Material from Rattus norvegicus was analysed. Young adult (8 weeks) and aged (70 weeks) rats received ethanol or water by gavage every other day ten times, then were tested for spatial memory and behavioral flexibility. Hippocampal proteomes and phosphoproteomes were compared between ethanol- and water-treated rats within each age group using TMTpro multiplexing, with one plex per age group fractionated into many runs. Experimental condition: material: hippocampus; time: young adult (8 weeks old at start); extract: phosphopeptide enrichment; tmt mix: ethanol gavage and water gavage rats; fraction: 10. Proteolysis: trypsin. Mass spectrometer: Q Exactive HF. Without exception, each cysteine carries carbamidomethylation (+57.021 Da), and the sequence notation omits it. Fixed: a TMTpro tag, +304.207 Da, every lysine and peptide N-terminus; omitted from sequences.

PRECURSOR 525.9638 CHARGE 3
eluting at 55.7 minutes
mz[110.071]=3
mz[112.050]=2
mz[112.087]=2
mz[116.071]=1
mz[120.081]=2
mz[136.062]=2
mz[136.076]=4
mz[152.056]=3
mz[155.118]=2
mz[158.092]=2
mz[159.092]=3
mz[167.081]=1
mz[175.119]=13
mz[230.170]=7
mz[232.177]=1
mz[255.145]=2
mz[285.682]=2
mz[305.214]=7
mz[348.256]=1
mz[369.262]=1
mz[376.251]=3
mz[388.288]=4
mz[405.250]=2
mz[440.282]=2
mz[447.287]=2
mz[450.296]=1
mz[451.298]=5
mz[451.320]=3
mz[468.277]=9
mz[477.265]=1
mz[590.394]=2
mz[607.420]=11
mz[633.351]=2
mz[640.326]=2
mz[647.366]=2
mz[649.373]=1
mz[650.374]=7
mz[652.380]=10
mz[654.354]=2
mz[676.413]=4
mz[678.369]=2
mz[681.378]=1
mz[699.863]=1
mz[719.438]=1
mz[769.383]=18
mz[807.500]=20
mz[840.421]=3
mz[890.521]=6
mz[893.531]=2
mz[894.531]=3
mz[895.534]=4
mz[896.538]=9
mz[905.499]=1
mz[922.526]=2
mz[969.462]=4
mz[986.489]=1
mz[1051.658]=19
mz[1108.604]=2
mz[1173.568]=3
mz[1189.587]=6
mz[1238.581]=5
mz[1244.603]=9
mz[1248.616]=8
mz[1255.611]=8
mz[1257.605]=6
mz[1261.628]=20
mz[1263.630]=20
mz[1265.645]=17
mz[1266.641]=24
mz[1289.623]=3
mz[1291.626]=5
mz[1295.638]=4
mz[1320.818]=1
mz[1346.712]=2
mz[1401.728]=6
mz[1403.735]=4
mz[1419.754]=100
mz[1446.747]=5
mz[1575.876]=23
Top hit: YWDAEKR [0.99]
Formula: C60[13C]14H112N14[15N]4O19 | Calculated mass: 1574.8702 Da | Mass error: -0.4 ppm | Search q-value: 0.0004 | Species: Rattus norvegicus | Order not fixed by the main ion series: none
Assigned peaks: y1 (175.119) | y2 (607.420) | y4 (807.500) | y5 (922.526) | y6 (1108.604) | b1 (468.277) | b2 (654.354) | b3 (769.383) | b4 (840.421) | b5 (969.462) | y1-NH3 (158.092) | y2-NH3 (590.394) | y3-NH3 (719.438) | y5-NH3 (905.499) | a1 (440.282) | precursor (1575.876) | R-NH3 immonium (112.087) | Y immonium (136.076) | W immonium (159.092) | tag ion (305.214)